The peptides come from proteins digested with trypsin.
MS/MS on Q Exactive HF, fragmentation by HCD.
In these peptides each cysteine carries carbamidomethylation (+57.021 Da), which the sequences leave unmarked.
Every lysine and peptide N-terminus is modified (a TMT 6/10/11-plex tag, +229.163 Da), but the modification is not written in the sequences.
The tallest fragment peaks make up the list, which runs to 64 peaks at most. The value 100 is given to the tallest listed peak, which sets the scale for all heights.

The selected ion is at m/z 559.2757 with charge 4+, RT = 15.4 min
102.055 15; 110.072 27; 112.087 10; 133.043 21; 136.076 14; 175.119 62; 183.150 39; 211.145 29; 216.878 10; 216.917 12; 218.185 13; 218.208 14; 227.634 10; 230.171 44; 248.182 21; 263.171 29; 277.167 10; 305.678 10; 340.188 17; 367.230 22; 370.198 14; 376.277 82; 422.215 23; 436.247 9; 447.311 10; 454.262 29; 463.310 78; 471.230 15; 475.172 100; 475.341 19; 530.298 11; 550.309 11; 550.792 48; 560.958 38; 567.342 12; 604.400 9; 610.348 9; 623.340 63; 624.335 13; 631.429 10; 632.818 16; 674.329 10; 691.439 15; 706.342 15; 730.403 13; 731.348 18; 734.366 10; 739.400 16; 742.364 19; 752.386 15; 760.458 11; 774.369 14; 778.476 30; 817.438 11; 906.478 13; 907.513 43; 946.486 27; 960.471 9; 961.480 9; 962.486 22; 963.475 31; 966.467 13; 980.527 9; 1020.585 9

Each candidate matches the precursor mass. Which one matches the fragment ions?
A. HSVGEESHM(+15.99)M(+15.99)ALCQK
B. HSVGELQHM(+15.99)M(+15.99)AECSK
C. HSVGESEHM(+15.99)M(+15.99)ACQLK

HSVGELQHM(+15.99)M(+15.99)AECSK, labeled B. b and y ions with a match: 9 for A, 17 for B and 9 for C.

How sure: 99%
Peak assignments: 102.055 = imm E, 110.072 = imm H, 133.043 = imm C(cam), 227.634 = b2++, 230.171 = cleaved tag, 277.167 = b3++, 305.678 = b4++, 367.230 = b1+, 370.198 = b5++, 376.277 = y1+, 422.215 = b9+++, 436.247 = b2-H2O+, 454.262 = b2+, 463.310 = y2+, 471.230 = b10+++, 550.792 = b8-NH3++, 610.348 = b4+, 623.340 = y3+, 632.818 = b9++, 706.342 = b10++, 734.366 = y4-H2O+, 739.400 = b5+, 752.386 = y4+, 980.527 = b7+